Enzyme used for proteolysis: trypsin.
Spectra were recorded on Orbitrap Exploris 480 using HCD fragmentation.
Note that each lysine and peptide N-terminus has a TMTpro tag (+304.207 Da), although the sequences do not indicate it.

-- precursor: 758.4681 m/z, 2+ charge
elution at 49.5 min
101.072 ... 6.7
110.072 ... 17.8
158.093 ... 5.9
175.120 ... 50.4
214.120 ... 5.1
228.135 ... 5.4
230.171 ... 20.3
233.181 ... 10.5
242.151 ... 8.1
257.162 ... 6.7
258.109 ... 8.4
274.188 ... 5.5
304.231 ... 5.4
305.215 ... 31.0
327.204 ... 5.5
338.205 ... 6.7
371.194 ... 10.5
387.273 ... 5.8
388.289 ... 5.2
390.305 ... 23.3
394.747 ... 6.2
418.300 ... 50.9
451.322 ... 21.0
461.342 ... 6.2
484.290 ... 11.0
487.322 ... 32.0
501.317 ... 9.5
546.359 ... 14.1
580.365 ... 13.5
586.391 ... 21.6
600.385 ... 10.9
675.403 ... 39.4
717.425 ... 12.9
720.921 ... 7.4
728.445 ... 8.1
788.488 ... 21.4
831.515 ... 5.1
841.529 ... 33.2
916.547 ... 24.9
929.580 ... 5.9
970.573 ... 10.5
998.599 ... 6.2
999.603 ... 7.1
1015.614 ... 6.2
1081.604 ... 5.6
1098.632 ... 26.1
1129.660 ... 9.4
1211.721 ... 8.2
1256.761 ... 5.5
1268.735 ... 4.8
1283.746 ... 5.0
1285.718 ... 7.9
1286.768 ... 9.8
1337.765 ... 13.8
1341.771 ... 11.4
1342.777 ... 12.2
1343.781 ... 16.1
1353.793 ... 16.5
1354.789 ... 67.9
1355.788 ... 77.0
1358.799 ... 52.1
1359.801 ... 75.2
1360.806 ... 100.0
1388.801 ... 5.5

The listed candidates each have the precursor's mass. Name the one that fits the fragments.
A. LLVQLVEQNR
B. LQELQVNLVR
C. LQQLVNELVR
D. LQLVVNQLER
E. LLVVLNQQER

Choice B (LQELQVNLVR).

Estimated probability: 99%
Peak assignments: [(418.300, "b1"), (175.120, "y1"), (675.403, "b3"), (841.529, "y7"), (305.215, "whole tag"), (1098.632, "y9"), (916.547, "b5"), (390.305, "a1"), (788.488, "b4"), (546.359, "b2"), (484.290, "y4-NH3"), (600.385, "y5"), (970.573, "y8"), (371.194, "int QEL"), (501.317, "y4"), (1129.660, "b7"), (728.445, "y6"), (257.162, "y2-NH3"), (101.072, "Imm-Q"), (1015.614, "b6"), (158.093, "y1-NH3"), (387.273, "y3"), (1081.604, "y9-NH3"), (327.204, "int VNL"), (274.188, "y2")]